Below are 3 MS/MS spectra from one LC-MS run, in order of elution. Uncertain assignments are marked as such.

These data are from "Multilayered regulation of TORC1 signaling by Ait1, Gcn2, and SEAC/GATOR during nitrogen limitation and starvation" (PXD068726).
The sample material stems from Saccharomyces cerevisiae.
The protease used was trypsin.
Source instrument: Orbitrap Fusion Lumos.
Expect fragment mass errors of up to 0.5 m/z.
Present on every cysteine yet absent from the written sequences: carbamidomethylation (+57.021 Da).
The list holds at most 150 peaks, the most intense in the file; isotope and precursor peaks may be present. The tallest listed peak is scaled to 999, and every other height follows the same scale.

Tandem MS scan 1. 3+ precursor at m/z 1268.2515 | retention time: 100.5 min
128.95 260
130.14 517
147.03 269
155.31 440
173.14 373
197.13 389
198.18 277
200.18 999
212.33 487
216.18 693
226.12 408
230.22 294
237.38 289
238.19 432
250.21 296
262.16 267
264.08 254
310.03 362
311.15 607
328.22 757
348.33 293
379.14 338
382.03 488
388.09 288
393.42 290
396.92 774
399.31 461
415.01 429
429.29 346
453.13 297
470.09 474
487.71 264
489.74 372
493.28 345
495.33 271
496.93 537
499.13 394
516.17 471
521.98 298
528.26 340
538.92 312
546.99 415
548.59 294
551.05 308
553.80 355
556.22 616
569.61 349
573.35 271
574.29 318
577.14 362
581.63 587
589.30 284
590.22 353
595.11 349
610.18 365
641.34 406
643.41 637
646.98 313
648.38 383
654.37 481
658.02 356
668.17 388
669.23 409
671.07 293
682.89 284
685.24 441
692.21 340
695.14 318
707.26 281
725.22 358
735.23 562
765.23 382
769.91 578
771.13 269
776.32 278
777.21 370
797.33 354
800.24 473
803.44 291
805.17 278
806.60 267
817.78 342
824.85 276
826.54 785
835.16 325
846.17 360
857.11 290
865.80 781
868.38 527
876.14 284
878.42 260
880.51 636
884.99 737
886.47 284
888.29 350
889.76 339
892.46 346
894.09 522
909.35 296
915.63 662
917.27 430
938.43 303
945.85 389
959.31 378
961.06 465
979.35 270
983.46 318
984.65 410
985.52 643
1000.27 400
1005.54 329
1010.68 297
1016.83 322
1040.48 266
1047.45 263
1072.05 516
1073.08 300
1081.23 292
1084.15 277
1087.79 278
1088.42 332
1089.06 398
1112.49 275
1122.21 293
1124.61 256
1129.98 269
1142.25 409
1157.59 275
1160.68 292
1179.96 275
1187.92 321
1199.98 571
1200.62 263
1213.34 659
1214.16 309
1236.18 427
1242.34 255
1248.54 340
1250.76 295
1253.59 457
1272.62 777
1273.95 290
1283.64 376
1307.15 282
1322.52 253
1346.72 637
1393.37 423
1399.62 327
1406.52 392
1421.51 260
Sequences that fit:
- AQAQAQAQAQSQAQTSIEALT(+79.97)PTEATNQSDTNEYK	55%
- AQAQAQAQAQSQAQTSIEALTPT(+79.97)EATNQSDTNEYK	15%
- AQAQAQAQAQS(+79.97)QAQTSIEALTPTEATNQSDTNEYK	5%
The fragments leave the site open.
Fragment annotation, assuming the first:
mz,ion
147.03,y1
200.18,b2
310.03,y2
399.31,b4
654.37,y5
797.33,b8
868.38,b9
984.65,y8
1399.62,y12

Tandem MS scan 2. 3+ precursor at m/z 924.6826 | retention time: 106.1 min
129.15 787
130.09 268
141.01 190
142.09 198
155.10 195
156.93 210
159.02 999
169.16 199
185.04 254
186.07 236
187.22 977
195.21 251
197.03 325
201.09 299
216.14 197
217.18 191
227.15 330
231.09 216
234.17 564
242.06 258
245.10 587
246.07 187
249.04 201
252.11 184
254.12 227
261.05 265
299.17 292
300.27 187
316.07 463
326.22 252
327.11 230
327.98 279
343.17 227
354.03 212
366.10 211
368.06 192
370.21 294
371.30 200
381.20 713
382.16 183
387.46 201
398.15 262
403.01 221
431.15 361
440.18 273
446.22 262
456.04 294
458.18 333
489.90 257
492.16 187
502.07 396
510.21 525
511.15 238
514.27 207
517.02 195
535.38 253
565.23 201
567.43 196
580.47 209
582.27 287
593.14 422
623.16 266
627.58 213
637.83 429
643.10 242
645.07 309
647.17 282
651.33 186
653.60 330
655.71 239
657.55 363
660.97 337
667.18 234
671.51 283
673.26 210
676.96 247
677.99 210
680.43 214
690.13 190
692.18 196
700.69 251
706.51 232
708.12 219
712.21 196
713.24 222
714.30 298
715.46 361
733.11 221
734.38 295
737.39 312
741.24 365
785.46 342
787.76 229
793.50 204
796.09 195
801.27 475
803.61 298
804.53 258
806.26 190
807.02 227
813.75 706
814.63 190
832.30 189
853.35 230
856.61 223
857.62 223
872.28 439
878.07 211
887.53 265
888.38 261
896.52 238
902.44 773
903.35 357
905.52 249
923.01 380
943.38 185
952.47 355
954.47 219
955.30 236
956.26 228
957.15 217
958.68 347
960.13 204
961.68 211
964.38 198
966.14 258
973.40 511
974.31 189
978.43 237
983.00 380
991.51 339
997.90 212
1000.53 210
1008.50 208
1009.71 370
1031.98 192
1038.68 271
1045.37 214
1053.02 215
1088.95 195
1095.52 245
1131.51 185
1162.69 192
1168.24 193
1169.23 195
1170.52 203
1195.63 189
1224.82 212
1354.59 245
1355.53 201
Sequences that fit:
- DAEDETS(+79.97)SDGSKS(+79.97)DGSAATSGFEFSK	15%
- DAEDETSS(+79.97)DGSKS(+79.97)DGSAATSGFEFSK	10%
- DAEDET(+79.97)SS(+79.97)DGSKSDGSAATSGFEFSK	10%
- DAEDETS(+79.97)S(+79.97)DGSKSDGSAATSGFEFSK	5%
The fragments leave the site open.
Fragment annotation, assuming the first:
mz,ion
129.15,y1-H2O
159.02,a2
187.22,b2
216.14,y2-H2O or b4++
234.17,y2
316.07,b3
381.20,y3
382.16,y3 isotope
431.15,b4
510.21,y4
511.15,y4 isotope
714.30,y6
801.27,y7
872.28,y17++
902.44,y8
903.35,y8 isotope
973.40,y9
974.31,y9 isotope
1009.71,b21-H3PO4++
1131.51,y11
1170.52,y12-H2O

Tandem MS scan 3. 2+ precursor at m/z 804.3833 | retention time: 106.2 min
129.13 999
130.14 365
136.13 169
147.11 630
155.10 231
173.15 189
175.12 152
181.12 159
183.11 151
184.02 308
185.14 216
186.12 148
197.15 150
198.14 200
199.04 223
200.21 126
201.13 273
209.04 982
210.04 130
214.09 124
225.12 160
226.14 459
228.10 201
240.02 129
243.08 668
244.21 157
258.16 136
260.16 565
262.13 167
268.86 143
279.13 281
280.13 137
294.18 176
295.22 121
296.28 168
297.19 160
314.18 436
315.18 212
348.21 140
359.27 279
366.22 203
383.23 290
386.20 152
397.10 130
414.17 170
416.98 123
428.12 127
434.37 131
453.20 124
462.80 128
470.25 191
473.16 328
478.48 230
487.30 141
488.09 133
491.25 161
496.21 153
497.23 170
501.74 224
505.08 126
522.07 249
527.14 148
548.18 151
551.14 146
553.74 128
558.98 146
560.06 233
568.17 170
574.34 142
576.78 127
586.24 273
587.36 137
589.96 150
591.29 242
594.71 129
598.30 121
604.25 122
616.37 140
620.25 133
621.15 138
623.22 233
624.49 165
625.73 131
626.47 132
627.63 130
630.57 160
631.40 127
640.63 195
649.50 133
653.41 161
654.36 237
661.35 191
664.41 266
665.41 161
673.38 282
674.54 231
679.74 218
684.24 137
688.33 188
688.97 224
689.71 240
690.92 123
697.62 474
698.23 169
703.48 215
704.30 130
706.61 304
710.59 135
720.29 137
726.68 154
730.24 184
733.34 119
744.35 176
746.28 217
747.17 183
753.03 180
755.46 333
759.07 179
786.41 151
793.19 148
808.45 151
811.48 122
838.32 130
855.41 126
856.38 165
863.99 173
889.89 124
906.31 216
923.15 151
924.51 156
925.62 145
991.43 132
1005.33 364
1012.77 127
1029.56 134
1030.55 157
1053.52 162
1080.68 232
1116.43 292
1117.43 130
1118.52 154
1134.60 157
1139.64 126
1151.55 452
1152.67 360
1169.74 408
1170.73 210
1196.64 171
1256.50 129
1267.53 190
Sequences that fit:
- NKASS(+79.97)SS(+79.97)LSLNVLK	25%
- NKAS(+79.97)SS(+79.97)SLSLNVLK	20%
- NKAS(+79.97)SSS(+79.97)LSLNVLK	20%
- NKASS(+79.97)S(+79.97)SLSLNVLK	15%
The fragments leave the site open.
Fragment annotation, assuming the first:
mz,ion
129.13,y1-H2O
147.11,y1
225.12,b2-H2O
226.14,b2-NH3
243.08,b2
260.16,y2
314.18,b3
359.27,y3
383.23,b4-H2O
470.25,b5-H3PO4
473.16,y4
551.14,b5-NH3
568.17,b5
673.38,y6
755.46,parent-H3PO4++
786.41,y7
855.41,y8-H3PO4
1005.33,b9-NH3
1151.55,b11-H3PO4
1152.67,b11-H3PO4 isotope
1196.64,y11-H3PO4
1267.53,y12-H3PO4